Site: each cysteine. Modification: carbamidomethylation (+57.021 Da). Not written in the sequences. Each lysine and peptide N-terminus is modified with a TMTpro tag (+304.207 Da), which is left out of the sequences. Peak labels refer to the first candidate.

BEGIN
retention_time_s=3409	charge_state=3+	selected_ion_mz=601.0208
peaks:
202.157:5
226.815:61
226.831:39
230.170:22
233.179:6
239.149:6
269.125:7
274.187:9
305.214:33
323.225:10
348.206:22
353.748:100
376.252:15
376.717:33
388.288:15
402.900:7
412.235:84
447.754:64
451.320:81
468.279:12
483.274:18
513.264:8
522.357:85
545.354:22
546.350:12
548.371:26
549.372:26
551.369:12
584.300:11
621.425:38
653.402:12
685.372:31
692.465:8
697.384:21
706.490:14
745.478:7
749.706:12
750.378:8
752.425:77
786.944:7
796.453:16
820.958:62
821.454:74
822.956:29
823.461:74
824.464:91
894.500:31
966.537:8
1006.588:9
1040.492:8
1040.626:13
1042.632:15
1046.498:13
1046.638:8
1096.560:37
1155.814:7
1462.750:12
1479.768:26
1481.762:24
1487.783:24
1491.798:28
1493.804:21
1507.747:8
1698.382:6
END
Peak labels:
451.320 → y1 +K
522.357 → y2 +A
621.425 → y3 +V
692.465 → y4 +A
468.279 → b1 +Y
752.425 → b5
823.461 → b6 +A
894.500 → b7 +A
305.214 → whole tag
Possible peptides: {"YLGGGAAAGSAVAK": "99%"}
Modifications: only the fixed ones
Monoisotopic mass: 1800.0391 Da
Error: +0.8 ppm
Intensity explained: 25%
Cleavages seen: 8 of 13
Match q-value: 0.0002
Protein's organism: Bdellovibrio bacteriovorus
Observed mass: 1800.041 Da

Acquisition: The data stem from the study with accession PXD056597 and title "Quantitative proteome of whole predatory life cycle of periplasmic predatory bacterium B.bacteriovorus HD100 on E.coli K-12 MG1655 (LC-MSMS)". Origin (species): Bdellovibrio bacteriovorus HD100. Conditions of this sample: strain: HD100 and K-12 MG1655; material: cell pellet; genotype: wild type; medium: Ca/HEPES buffer. The digest was prepared with trypsin. Spectra from Orbitrap Fusion Lumos.